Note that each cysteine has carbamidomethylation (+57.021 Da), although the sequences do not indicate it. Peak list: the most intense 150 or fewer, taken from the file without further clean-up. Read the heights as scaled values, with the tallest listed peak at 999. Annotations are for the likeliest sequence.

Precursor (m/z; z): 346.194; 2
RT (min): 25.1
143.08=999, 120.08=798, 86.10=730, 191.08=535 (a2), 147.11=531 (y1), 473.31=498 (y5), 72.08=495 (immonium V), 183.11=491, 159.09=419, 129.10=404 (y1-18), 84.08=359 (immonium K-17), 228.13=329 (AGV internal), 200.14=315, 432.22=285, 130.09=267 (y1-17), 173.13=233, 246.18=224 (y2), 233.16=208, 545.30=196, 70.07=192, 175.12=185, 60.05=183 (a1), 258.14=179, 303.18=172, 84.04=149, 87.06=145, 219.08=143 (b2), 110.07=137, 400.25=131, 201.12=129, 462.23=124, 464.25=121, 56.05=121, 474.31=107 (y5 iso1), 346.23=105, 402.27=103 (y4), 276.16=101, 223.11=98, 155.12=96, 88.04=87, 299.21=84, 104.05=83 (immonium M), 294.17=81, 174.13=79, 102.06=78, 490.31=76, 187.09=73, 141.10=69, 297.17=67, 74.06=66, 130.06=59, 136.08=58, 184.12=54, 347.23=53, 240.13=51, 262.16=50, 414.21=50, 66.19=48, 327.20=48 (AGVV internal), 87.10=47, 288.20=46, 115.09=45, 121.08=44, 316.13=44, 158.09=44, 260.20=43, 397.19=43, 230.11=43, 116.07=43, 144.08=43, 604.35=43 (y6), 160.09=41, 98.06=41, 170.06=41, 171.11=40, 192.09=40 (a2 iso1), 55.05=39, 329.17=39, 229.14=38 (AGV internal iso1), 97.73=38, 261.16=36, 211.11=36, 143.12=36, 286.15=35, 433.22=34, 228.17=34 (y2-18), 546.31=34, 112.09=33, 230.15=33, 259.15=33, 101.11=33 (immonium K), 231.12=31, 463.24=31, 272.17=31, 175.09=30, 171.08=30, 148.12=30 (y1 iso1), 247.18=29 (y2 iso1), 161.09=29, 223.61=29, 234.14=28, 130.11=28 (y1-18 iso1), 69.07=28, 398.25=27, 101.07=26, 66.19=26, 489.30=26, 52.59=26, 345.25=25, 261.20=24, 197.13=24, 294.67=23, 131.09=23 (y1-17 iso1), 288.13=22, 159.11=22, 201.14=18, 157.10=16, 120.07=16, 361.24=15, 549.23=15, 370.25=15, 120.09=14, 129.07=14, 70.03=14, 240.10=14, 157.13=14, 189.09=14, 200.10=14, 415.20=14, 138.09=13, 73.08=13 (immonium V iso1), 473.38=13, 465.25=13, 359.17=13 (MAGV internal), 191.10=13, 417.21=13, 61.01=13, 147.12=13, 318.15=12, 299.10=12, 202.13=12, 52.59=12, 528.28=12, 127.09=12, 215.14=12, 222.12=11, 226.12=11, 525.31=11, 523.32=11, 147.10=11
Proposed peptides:
#1 SMAGVVK [high, 99%]
Share of listed intensity explained: 31%
Backbone bonds with an ion: 5 of 6

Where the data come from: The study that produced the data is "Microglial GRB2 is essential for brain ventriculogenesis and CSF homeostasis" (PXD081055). Source species: Mus musculus. Whole brain lysed in RIPA, reduced, alkylated, chloroform/methanol precipitated, LysC/trypsin digested, C18 desalted; nanoLC (nanoACQUITY C18, 180 min gradient) on Q Exactive Plus, data-dependent top-20 HCD, label-free quantification. Sample conditions: material: whole brain; genotype: wild type (Grb2 fl/fl control). The protein sample was treated with trypsin for digestion. MS2 spectra: HCD, acquired on Q Exactive Plus.